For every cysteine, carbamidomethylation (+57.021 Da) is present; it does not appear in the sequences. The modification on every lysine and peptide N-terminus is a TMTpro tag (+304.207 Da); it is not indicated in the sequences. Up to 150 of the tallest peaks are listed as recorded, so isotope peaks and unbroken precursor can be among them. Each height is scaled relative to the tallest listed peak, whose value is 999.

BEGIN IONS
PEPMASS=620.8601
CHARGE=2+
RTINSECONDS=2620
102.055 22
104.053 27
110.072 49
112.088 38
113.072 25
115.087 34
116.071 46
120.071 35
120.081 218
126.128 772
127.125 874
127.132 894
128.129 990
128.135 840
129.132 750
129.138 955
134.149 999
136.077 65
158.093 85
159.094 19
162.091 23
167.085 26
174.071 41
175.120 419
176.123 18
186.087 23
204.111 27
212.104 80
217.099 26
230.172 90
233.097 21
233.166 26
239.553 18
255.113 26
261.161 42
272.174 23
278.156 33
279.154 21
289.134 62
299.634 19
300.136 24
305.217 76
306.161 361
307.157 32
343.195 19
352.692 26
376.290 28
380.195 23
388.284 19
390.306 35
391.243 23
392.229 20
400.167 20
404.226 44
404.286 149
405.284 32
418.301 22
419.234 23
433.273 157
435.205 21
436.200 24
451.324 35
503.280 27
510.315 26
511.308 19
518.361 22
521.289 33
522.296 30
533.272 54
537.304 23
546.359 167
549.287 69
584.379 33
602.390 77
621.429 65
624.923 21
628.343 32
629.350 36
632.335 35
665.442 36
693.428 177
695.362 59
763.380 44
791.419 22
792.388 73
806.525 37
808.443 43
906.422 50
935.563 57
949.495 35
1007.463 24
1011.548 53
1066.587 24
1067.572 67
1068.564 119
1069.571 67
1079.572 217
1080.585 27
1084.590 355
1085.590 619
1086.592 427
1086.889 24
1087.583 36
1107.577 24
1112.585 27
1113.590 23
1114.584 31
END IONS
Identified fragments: 102.055 [imm. E], 104.053 [imm. M], 112.088 [imm. R-17], 120.081 [imm. F], 126.128 [reporter ion], 127.125 [reporter ion], 127.132 [reporter ion], 128.129 [reporter ion], 128.135 [reporter ion], 129.132 [reporter ion], 129.138 [reporter ion], 134.149 [reporter ion], 158.093 [y1-17], 175.120 [y1], 176.123 [y1 13C], 289.134 [y2-17], 305.217 [cleaved tag], 306.161 [y2], 405.284 [a1], 433.273 [b1], 435.205 [y3], 518.361 [a2], 546.359 [b2], 665.442 [a3], 693.428 [b3], 695.362 [y5], 791.419 [y6-17], 808.443 [y6], 935.563 [b5], 1066.587 [b6]
Proposed sequence: QLFIEMR (confidence 99%)
Modified residues: only the fixed ones
Molecular formula: C50[13C]7H94N12[15N]2O14S
Calculated monoisotopic mass: 1239.6970 Da
Error: +6.9 ppm
Probably co-isolated: VPTPNVSVVDLTCR/3 at m/z 621.01, with 436.200 [y3], 549.287 [y4], 602.390 [b3], 763.380 [y6]

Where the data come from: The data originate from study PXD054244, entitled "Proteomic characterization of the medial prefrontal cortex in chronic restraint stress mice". Sample species: Mus musculus. The sample: material: medial prefrontal cortex. Protease for the digest: trypsin. Recorded on Orbitrap Fusion Lumos.